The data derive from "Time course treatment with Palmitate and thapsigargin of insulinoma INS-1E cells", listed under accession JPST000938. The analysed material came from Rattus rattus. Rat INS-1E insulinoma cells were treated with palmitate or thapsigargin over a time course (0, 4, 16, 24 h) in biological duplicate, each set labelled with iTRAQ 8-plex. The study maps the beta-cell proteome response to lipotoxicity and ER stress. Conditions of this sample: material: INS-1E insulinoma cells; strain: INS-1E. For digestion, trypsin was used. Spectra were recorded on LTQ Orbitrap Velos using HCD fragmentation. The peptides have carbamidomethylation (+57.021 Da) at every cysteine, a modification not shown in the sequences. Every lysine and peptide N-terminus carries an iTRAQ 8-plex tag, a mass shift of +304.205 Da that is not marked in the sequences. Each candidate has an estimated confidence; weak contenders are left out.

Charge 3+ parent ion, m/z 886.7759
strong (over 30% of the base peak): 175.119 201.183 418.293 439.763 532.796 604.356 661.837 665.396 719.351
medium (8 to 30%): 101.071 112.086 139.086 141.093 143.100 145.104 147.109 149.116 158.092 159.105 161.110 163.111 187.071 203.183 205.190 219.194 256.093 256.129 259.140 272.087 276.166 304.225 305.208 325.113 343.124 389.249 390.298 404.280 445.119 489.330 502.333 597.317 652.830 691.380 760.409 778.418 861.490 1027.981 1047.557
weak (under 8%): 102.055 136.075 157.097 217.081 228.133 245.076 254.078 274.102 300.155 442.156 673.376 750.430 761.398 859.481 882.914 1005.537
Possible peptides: {"IADSSVQTDDEEGEGRYLLTR": 0.99}
Chemical formula: C104[13C]7H180N31[15N]O43
Error: -1.1 ppm
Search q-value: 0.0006
Protein: Protein bassoon (Bsn, O88778)
Position in protein: 2574-2594
Observed mass: 2657.306 Da
Peak annotations: Q immonium (101.071), E immonium (102.055), R-17 immonium (112.086), Y immonium (136.075), y1-17 (158.092), y1 (175.119), AD internal (187.071), TD internal (217.081), VQ internal (228.133), DE internal (245.076), ADS-18 internal (256.093), y2-17 (259.140), ADS internal (274.102), y2 (276.166), intact tag (305.208), y3 (389.249), a1 (390.298), b1 (418.293), y7^2 (439.763), b2 (489.330), y4 (502.333), y9^2 (532.796), y10^2 (597.317), b3 (604.356), y11-18^2 (652.830), y11^2 (661.837), y5 (665.396), b4-18 (673.376), y12^2 (719.351), a5 (750.430), b5-18 (760.409), b5 (778.418), b6-18 (859.481), y7-17 (861.490), y15-17^2 (882.914), b7 (1005.537), y18^2 (1027.981), y9-17 (1047.557)